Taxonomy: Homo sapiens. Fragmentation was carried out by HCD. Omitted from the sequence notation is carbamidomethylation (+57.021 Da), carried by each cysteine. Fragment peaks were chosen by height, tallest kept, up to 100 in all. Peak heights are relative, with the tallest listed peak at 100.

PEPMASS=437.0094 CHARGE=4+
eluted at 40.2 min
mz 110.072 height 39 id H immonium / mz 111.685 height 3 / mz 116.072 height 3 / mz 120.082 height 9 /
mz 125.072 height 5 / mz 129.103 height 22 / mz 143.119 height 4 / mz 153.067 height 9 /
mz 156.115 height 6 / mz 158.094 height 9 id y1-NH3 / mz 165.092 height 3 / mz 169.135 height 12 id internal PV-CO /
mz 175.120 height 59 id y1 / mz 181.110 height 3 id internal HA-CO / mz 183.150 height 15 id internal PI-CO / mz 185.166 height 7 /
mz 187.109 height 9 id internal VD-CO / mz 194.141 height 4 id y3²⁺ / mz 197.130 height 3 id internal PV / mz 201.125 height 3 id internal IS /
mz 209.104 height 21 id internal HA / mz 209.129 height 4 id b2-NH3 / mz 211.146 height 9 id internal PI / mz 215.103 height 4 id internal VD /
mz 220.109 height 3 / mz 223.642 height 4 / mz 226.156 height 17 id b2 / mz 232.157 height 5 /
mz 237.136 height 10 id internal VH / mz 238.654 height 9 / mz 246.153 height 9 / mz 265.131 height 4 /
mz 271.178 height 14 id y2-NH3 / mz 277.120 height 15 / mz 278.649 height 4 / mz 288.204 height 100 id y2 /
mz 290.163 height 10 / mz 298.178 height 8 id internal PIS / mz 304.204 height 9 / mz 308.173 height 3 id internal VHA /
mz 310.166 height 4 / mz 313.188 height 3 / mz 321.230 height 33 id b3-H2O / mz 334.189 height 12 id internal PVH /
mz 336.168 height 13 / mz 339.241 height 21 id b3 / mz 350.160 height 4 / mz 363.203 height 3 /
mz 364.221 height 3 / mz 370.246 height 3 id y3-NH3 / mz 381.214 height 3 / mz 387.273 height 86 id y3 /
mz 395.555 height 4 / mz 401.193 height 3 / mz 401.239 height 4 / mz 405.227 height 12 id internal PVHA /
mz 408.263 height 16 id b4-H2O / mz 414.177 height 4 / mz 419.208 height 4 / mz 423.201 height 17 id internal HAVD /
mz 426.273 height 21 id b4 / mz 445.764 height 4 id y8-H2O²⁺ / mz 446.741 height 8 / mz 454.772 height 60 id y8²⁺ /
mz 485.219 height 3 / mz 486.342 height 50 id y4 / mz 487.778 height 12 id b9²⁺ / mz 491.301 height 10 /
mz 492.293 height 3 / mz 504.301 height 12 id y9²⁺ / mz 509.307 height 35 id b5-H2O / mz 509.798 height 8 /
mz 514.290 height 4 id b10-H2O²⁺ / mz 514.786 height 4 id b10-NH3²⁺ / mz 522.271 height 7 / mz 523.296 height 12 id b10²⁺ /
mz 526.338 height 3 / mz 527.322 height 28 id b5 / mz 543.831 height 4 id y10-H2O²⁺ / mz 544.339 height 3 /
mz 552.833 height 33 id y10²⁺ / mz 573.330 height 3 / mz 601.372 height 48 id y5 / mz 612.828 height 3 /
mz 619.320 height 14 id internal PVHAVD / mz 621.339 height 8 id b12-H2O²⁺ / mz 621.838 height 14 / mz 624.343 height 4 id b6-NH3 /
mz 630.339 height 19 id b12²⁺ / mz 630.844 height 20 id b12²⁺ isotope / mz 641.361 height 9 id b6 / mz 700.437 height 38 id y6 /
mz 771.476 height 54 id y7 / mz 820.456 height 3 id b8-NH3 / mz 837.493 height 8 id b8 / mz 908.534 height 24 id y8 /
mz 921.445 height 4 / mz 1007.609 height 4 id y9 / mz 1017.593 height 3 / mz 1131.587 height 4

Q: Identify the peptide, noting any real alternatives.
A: KPISTNPVHAVDVVLR (high, 99%)

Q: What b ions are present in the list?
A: b2, b3, b4, b5, b6, b8, b9, b10 and b12.